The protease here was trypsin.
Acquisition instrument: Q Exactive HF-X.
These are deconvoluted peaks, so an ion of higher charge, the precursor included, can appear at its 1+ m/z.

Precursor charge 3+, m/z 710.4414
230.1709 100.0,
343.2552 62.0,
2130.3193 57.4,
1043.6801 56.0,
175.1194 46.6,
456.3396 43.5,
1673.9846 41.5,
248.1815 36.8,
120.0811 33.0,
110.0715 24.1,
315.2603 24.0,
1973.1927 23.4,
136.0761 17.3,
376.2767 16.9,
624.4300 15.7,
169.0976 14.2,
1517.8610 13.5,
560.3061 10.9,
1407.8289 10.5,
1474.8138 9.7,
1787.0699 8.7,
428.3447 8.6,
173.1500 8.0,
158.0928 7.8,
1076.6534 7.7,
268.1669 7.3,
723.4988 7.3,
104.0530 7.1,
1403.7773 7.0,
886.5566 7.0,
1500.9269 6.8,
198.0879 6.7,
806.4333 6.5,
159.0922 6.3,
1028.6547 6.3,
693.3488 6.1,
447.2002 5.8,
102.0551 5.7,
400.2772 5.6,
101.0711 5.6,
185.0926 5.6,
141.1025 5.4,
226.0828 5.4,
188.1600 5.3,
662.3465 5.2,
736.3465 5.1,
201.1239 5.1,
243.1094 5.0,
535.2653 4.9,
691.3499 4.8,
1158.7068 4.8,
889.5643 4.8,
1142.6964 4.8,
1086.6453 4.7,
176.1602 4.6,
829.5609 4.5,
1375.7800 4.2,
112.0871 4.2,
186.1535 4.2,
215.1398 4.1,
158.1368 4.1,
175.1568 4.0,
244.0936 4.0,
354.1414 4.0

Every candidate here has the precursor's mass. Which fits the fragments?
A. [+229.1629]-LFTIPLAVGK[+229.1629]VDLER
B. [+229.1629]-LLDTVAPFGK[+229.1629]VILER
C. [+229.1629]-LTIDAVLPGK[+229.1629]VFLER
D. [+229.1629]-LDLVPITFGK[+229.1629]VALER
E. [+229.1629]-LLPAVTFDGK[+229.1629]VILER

It's E: [+229.1629]-LLPAVTFDGK[+229.1629]VILER. How many b and y ions match? 3 for A, 8 for B, 3 for C, 3 for D and 11 for E.

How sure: almost certain
Ions assigned: 230.1709 is whole tag, 343.2552 is b(1)+, 1043.6801 is y(7)+, 175.1194 is y(1)+, 456.3396 is b(2)+, 1673.9846 is y(13)+, 120.0811 is immonium F, 315.2603 is a(1)+, 624.4300 is b(4)+, 169.0976 is int(PA), 1787.0699 is y(14)+, 428.3447 is a(2)+, 158.0928 is y(1)-NH3+, 268.1669 is int(PAV), 723.4988 is b(5)+, 1500.9269 is b(10)+, 102.0551 is immonium E, 141.1025 is int(PA-CO), 201.1239 is int(VT), 1158.7068 is y(8)+, 1086.6453 is b(8)+, 112.0871 is immonium R-NH3